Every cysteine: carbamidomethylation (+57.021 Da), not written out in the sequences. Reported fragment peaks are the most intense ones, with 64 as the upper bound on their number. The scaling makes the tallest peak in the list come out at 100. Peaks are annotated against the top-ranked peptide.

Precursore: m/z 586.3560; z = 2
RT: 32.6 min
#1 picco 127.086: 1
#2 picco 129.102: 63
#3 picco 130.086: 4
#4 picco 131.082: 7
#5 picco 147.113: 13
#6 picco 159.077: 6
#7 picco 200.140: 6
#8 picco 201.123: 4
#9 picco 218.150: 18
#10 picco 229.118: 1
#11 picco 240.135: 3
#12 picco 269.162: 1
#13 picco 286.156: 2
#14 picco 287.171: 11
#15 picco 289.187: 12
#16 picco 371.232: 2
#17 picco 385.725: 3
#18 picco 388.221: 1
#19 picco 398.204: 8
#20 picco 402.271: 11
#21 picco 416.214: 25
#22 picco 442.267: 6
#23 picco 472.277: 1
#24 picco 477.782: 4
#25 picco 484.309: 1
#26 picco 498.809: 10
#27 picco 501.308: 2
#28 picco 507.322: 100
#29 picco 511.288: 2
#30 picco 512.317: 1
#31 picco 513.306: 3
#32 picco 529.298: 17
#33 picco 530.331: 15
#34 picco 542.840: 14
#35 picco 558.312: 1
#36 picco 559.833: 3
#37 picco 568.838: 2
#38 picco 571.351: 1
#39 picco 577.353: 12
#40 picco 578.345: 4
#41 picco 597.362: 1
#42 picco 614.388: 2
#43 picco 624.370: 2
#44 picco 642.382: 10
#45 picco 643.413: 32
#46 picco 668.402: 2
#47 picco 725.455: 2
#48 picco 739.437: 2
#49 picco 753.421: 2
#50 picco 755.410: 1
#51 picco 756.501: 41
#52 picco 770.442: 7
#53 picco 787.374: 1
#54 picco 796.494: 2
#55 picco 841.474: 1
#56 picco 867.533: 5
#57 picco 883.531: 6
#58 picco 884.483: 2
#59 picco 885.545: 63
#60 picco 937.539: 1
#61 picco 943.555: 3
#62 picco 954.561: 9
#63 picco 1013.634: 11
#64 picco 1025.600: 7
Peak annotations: y1 +K 147.113; y2 +A 218.150; y3 +A 289.187; y4 +L 402.271; y5 +Q 530.331; y6 +L 643.413; y7 +L 756.501; y8 +E 885.545; y9 +K 1013.634; y9++ 507.322; y10++ +A 542.840; b2 +SA 159.077; b3 +K 287.171; b4 +E 416.214; b5 +L 529.298; b6 +L 642.382; b7 +Q 770.442; b7++ 385.725; b8 +L 883.531; b8++ 442.267; b9 +A 954.561; b9++ 477.782; b10 +A 1025.600; b10++ 513.306; y1-H2O 129.102; y1-NH3 130.086; y2-H2O 200.140; y2-NH3 201.123; y8-H2O 867.533; y9-NH3++ 498.809; b3-H2O 269.162; b4-H2O 398.204; b5-H2O 511.288; b6-H2O 624.370; b7-NH3 753.421; b9-NH3 937.539; a2 131.082; a4 388.221; a6 614.388; parent-H2O++ 577.353; internal KEL 371.232
Match: SAKELLQLAAK
Probability correct: 99%
Calculated mass: 1170.6972 Da

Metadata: Sample details: run type: standard. Fragmentation type: HCD. The peptides are synthetic standards.